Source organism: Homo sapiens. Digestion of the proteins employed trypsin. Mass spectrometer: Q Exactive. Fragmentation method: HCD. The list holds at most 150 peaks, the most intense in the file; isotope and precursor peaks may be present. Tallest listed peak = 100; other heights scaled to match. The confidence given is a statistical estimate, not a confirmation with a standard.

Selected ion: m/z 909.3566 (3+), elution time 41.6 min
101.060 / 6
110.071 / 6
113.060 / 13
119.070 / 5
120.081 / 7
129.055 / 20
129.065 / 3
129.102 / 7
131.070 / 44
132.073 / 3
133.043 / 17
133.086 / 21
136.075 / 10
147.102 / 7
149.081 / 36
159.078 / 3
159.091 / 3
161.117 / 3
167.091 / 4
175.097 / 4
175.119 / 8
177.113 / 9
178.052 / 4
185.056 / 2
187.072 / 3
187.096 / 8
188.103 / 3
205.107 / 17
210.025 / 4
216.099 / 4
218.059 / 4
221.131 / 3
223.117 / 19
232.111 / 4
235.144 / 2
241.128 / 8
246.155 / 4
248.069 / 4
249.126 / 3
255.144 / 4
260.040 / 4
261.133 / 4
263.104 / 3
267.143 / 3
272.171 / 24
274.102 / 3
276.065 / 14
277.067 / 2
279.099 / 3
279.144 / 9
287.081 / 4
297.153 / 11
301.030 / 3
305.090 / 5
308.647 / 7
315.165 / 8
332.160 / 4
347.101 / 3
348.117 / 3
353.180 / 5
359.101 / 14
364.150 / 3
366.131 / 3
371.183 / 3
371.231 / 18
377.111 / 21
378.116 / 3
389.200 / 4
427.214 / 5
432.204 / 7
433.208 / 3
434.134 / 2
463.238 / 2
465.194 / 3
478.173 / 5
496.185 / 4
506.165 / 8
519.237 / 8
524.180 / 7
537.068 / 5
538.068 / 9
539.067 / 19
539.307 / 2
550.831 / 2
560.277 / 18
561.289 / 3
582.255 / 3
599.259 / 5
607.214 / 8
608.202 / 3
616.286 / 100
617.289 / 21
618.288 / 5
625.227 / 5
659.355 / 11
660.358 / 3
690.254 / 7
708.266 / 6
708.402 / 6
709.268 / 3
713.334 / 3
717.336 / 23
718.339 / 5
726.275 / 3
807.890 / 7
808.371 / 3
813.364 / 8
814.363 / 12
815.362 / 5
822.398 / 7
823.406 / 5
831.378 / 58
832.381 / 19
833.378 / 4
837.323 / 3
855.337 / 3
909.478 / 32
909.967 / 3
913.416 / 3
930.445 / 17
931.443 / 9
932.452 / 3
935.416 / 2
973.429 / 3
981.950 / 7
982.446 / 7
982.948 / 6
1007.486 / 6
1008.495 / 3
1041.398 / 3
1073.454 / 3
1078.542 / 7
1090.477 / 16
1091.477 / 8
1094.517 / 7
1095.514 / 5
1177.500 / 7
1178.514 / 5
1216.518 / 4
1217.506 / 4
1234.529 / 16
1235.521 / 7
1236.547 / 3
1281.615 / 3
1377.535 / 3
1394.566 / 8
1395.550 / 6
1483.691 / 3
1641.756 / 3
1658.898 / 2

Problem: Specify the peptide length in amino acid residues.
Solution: 24 residues in total.

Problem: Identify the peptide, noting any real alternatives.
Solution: C[Carbamidomethyl]DTFTTFDASGEC[Carbamidomethyl]GSC[Carbamidomethyl]VNTPSC[Carbamidomethyl]PR, 99%

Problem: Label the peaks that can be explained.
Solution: 120.081 = Imm-F | 133.043 = a1 | 159.078 = AS internal | 175.119 = y1 | 187.072 = DA internal | 188.103 = NT-CO internal | 216.099 = NT internal | 218.059 = C[Carbamidomethyl]G internal | 248.069 = a2 | 255.144 = y2-NH3 | 263.104 = FD internal | 272.171 = y2 | 274.102 = DAS internal | 276.065 = b2 | 277.067 = b2 13C | 287.081 = C[Carbamidomethyl]GS-H2O internal | 297.153 = VNT-H2O internal | 305.090 = C[Carbamidomethyl]GS internal | 308.647 = y5++ | 315.165 = VNT internal | 347.101 = GEC[Carbamidomethyl] internal | 359.101 = b3-H2O | 364.150 = DTF internal | 377.111 = b3 | 378.116 = b3 13C | 432.204 = y3 | 433.208 = y3 13C | 434.134 = SGEC[Carbamidomethyl] internal | 465.194 = DTFT internal | 496.185 = a4 | 506.165 = b4-H2O | 519.237 = y4 | 524.180 = b4 | 599.259 = y5-NH3 | 607.214 = b5-H2O | 616.286 = y5 | 617.289 = y5 13C | 618.288 = y5 13C2 | 625.227 = b5 | 708.266 = b6-H2O | 709.268 = b6-H2O 13C | 717.336 = y6 | 718.339 = y6 13C | 726.275 = b6 | 813.364 = y7-H2O | 831.378 = y7 | 832.381 = y7 13C | 833.378 = y7 13C2 | 855.337 = b7-H2O | 913.416 = y8-NH3 | 930.445 = y8 | 931.443 = y8 13C | 932.452 = y8 13C2 | 1041.398 = b9-H2O | 1073.454 = y9-NH3 | 1090.477 = y9 | 1091.477 = y9 13C | 1177.500 = y10 | 1216.518 = y11-H2O | 1217.506 = y11-NH3 | 1234.529 = y11 | 1377.535 = y12-NH3 | 1394.566 = y12

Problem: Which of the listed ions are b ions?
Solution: b2, b3, b4, b5 and b6.

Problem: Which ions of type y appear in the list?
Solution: y1, y2, y3, y4, y5, y6, y7, y8, y9, y10, y11 and y12.